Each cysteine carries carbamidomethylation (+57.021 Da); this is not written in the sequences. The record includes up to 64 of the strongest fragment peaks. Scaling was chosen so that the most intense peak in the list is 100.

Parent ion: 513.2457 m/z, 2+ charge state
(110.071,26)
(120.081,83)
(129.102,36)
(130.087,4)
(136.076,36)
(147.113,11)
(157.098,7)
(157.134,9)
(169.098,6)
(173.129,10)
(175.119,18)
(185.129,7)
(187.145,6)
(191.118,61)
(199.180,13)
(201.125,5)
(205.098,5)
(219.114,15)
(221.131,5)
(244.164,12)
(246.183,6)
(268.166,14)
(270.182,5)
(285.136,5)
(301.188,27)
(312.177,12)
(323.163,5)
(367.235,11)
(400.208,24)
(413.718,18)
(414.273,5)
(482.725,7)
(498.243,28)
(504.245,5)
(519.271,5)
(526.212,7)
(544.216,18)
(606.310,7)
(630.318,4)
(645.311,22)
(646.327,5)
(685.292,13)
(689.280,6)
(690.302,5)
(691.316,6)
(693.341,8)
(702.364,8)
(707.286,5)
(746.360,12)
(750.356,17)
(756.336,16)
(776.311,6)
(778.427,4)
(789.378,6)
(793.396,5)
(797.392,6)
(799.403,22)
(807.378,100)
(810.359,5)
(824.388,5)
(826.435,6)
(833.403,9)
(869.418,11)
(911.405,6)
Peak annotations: {"175.12": "y1 +R", "519.27": "y4 +CLA", "606.31": "y5 +S", "693.34": "y6 +S", "750.36": "y7 +G", "807.38": "y8 +G", "219.11": "b2 +AF", "191.12": "a2", "504.25": "parent-H2O++", "120.08": "imm F"}
Proposed peptides:
- AFGGSSCLAR 99%
Mods: only the fixed ones; Molecular formula: C42H68N14O14S; Theoretical neutral mass: 1024.4760 Da; Precursor mass error: +0.8 ppm; Matched intensity: 35%; Backbone bonds with an ion: 6 of 9; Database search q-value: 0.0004; Measured neutral mass: 1024.477 Da
Further peaks fit a co-eluting peptide: HFDGSYSTFGEHR (3+), giving b2 285.14, y2 312.18, y4 498.24, b5 544.22, y5 645.31, y6 746.36

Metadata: Sample from Mus musculus. Digested with trypsin. Measured on Orbitrap Exploris 480 (HCD).